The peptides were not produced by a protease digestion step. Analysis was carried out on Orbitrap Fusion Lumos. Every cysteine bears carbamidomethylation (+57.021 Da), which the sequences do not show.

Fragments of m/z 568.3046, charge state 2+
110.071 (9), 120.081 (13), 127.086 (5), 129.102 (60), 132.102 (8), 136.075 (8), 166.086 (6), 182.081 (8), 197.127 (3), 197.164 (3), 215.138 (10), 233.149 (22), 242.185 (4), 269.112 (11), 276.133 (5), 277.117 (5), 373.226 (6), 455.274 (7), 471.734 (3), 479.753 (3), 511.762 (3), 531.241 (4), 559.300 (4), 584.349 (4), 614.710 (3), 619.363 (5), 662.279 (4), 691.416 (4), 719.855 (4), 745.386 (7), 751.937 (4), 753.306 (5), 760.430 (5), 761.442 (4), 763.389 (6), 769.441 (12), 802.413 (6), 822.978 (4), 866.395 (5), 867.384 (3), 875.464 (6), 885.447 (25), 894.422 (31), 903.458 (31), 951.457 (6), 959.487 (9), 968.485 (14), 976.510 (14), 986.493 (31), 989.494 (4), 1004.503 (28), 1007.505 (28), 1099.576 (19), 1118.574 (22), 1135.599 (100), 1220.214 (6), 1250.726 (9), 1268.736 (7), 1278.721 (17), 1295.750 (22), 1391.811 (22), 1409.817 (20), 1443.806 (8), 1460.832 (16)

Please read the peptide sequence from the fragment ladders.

Precursor: m/z 568.3046; charge: 2+; neutral mass: 1134.595 Da.

From a start of water plus a proton (19.018), the y ions read from the C-terminal end:
y1 132.102: +113.084 = L/I
y2 233.149: +101.047 = T
y(n) 894.422: +661.273 = a gap of unknown composition
y(n) 1007.505: +113.083 = L/I
End of the y ladder to MH+: 128.10 = K

Start at 1.007 (a proton) and follow the b series from the N-terminus:
b2 242.185: +241.178 = a mass that would fit K + L/I
b3 373.226: +131.041 = M
b(n) 745.386: +372.160 = maybe W + W
b(n) 802.413: +57.027 = G
b(n) 903.458: +101.045 = T
b(n) 1004.503: +101.045 = T
From the end of the b ladder to the whole peptide (MH+, less water): 113.09 = L/I

Reading, N- to C-terminus: KLM<gap 372.160>GTTL (unresolved stretches are given as masses). L is written for L/I.

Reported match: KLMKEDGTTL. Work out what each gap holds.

Gap 372.160 -> KED (372.164)
Calculated mass 1134.595 Da; observed 1134.595 Da.

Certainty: confident
Peak labels: 132.102 -> y1; 215.138 -> y2-H2O; 233.149 -> y2; 242.185 -> b2; 373.226 -> b3; 559.300 -> p-H2O^2; 745.386 -> b6; 802.413 -> b7; 875.464 -> a8; 885.447 -> b8-H2O; 894.422 -> y8; 903.458 -> b8; 976.510 -> a9; 986.493 -> b9-H2O; 989.494 -> y9-H2O; 1004.503 -> b9; 1007.505 -> y9; 1135.599 -> p